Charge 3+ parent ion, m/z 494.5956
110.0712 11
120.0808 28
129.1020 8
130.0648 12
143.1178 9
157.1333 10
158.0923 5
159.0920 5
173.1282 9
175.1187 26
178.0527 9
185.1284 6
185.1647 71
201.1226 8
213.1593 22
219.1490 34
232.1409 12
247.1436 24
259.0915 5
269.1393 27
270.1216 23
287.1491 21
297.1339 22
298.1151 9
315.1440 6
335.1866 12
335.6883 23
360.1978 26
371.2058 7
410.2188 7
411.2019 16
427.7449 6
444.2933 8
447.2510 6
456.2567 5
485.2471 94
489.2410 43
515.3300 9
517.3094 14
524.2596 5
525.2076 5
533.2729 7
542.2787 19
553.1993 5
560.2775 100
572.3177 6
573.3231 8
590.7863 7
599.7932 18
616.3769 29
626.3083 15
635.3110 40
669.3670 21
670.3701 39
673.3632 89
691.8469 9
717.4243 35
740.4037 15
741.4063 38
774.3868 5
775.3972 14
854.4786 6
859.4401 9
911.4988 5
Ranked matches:
1. VLADGDGHTTAGVLR [99%]
Explained intensity: 29%; Bonds covered: 11 of 14; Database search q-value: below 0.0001; Protein match: Holliday junction branch migration complex subunit RuvA (ruvA, A0A9R0P085); Taxon: Amycolatopsis mediterranei; Precursor neutral mass: 1480.765 Da; Order not fixed by the main ion series: G5-D6, G12-L14
Annotation: 110.0712 [immonium H] | 158.0923 [y1-17] | 175.1187 [y1] | 185.1647 [a2] | 213.1593 [b2] | 427.7449 [y8^2+] | 444.2933 [y4] | 447.2510 [y9-18^2+] | 456.2567 [y9^2+] | 515.3300 [y5] | 533.2729 [y11-18^2+] | 542.2787 [y11^2+] | 590.7863 [y12-18^2+] | 599.7932 [y12^2+] | 616.3769 [y6] | 626.3083 [y13-18^2+] | 635.3110 [y13^2+] | 691.8469 [y14^2+] | 717.4243 [y7] | 854.4786 [y8] | 911.4988 [y9]
Probably co-isolated: QWLAEQGR (2+, m/z 494.25): 232.1409 [y2] | 315.1440 [b2] | 360.1978 [y3] | 489.2410 [y4] | 560.2775 [y5] | 673.3632 [y6] | 859.4401 [y7]

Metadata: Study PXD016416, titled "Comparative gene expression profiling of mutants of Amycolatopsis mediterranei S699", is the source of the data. The sample under study is from Amycolatopsis mediterranei S699. Sample conditions: material: cells. The enzyme used for digestion was trypsin. Instrument of acquisition: Q Exactive.